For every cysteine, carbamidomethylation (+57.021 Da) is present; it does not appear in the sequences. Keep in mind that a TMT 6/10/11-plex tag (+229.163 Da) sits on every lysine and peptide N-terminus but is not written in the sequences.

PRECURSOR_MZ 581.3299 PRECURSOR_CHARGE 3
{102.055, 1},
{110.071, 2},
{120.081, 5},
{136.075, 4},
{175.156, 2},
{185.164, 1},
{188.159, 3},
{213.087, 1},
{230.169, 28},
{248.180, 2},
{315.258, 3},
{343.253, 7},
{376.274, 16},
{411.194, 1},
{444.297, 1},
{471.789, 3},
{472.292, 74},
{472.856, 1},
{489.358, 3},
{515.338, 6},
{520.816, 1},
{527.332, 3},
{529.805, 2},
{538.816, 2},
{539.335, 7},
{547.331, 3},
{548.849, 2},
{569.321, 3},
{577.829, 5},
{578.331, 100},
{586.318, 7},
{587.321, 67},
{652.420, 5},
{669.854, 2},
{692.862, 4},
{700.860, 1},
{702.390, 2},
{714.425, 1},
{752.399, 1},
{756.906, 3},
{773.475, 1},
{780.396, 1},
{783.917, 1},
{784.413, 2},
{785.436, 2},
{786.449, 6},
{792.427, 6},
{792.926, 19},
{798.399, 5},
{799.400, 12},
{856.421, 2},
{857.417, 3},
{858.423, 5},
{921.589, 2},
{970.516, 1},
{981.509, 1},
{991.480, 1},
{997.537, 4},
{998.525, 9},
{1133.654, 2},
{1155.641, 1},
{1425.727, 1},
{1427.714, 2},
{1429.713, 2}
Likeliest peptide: LEDPDGIVLYK with a sodium ion in place of a proton (+21.982 Da); the site is not settled, fairly high, 90%
Precursor neutral mass: 1740.968 Da
Assignments: 102.055 imm E, 136.075 imm Y, 213.087 internal DP, 230.169 whole tag, 315.258 a1, 343.253 b1, 376.274 y1, 444.297 a2, 472.292 b2, 529.805 y7^2+, 539.335 y2, 578.331 y8^2+, 587.321 b3, 652.420 y3, 921.589 y6, 991.480 b7, 1155.641 y8

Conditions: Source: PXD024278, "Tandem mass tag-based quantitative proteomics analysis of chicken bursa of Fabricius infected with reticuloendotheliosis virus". Sample origin: Gallus gallus. Sample details: strain: specific-pathogen-free chicken; material: bursa of Fabricius; fraction: 8. Digestion enzyme: trypsin. Instrument: Q Exactive Plus, HCD.